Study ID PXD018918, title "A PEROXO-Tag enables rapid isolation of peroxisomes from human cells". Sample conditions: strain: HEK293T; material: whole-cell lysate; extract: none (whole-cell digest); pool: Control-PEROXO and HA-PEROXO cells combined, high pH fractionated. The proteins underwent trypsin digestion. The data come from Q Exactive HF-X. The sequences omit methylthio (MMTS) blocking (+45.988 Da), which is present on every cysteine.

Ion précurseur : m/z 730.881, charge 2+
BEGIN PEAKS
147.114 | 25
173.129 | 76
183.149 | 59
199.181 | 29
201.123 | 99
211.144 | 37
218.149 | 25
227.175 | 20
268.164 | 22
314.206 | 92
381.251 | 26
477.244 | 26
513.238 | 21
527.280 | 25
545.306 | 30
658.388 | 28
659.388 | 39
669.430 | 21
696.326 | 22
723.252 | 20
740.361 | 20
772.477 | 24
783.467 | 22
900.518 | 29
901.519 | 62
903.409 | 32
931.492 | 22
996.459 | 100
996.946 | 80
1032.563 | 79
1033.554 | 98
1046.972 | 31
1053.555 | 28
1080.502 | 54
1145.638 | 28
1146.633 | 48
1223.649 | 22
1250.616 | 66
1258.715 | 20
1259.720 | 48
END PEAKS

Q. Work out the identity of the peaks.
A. 147.114 [y1], 218.149 [y2], 669.430 [y7], 931.492 [y9], 1080.502 [y10], 1250.616 [y12], 211.144 [b2], 268.164 [b3], 381.251 [b4], 201.123 [y2-NH3], 183.149 [a2]

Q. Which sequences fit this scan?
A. PIGLCCIAPVLAAK (confidence 0.99)

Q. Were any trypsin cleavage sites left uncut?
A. No, none.